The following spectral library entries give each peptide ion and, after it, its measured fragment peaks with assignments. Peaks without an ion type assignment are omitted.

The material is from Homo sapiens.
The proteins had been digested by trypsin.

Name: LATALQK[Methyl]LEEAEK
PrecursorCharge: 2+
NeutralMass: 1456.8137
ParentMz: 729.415
ions:
  147.112: 63  # y1
  157.132: 25  # a2
  185.128: 30  # b2
  258.143: 34  # y2-H2O
  268.163: 20  # b3-H2O
  276.154: 31  # y2
  286.173: 26  # b3
  339.202: 27  # b4-H2O
  347.191: 36  # y3
  718.348: 25  # y6
  860.465: 39  # y7
  971.487: 25  # y8-NH3
  982.572: 21  # b9
  988.539: 25  # y8
  1101.608: 36  # y9
  1111.638: 33  # b10
  1172.640: 28  # y10
  1182.655: 37  # b11
  1273.697: 100  # y11
  1311.708: 64  # b12
  1344.714: 32  # y12
Assignment confidence: 85%

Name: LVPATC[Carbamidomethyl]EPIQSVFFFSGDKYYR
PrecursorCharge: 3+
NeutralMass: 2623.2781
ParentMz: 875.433
ions:
  141.101: 11  # internal-PA-CO
  169.096: 18  # internal-PA
  175.118: 30  # y1
  183.148: 23  # internal-PI-CO
  185.164: 30  # a2
  197.128: 10  # internal-VP
  211.143: 20  # internal-PI
  213.159: 10  # b2
  270.143: 22  # internal-PAT
  629.341: 18  # y4
  801.397: 29  # y6
  888.422: 66  # y7
  1035.497: 49  # y8
  1122.519: 17  # y18++
  1182.565: 46  # y9
  1206.567: 24  # y20++
  1329.618: 74  # y10
  1515.727: 21  # y12
  1853.913: 100  # y15
  2412.125: 41  # y20
Assignment confidence: 99%

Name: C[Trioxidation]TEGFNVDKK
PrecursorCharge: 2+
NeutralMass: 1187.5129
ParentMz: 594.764
ions:
  147.112: 17  # y1
  225.053: 10  # a2
  253.048: 11  # b2
  275.207: 44  # y2
  364.080: 9  # b3-H2O
  382.090: 25  # b3
  390.235: 20  # y3
  439.112: 18  # b4
  489.303: 16  # y4
  603.344: 43  # y5
  750.417: 16  # y6
  807.435: 100  # y7
  918.467: 68  # y8-H2O
  936.476: 32  # y8
  1037.523: 21  # y9
Assignment confidence: 90%

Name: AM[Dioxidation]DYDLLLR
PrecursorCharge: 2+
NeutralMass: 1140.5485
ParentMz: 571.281
ions:
  175.119: 18  # y1
  207.079: 18  # a2
  235.074: 23  # b2
  251.067: 10  # internal-M[Dioxidation]D-CO
  271.176: 2  # y2-NH3
  279.062: 10  # internal-M[Dioxidation]D
  288.202: 10  # y2
  350.101: 15  # b3
  394.125: 3  # internal-DYD
  401.286: 8  # y3
  514.369: 28  # y4
  629.395: 34  # y5
  792.458: 33  # y6
  907.484: 100  # y7
  1070.508: 4  # y8
Assignment confidence: 90%